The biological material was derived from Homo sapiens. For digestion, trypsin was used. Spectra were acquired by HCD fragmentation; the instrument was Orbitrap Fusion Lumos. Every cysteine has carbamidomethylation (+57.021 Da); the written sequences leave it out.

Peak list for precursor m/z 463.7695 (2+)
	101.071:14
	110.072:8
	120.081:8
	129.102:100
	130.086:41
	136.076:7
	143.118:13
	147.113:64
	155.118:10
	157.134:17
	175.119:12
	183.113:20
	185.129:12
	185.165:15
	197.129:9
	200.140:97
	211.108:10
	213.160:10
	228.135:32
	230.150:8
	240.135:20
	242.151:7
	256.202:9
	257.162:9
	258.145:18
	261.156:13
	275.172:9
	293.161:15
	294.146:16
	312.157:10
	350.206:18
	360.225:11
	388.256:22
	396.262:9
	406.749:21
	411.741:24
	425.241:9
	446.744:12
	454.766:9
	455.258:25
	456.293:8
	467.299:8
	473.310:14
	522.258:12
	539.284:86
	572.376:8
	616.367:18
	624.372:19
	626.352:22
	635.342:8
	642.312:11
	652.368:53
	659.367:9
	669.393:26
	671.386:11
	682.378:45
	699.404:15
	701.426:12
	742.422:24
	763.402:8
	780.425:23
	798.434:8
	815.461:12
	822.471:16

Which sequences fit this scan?
[-17.0265]-QKLADLQK
How sure: 0.90
Alternatives: [-17.0265]-QKALDLQK, probability 0.10

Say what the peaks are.
| m/z | ion |
|---|---|
| 101.071 | immonium Q |
| 129.102 | y1-H2O |
| 130.086 | y1-NH3 |
| 147.113 | y1 |
| 240.135 | b2 |
| 257.162 | y2-H2O |
| 258.145 | y2-NH3 |
| 275.172 | y2 |
| 388.256 | y3 |
| 454.766 | parent-H2O++ |
| 455.258 | parent-NH3++ |
| 522.258 | b5-NH3 |
| 539.284 | b5 |
| 624.372 | a6 |
| 635.342 | b6-NH3 |
| 652.368 | b6 |
| 669.393 | y6-H2O |
| 763.402 | b7-NH3 |
| 780.425 | b7 |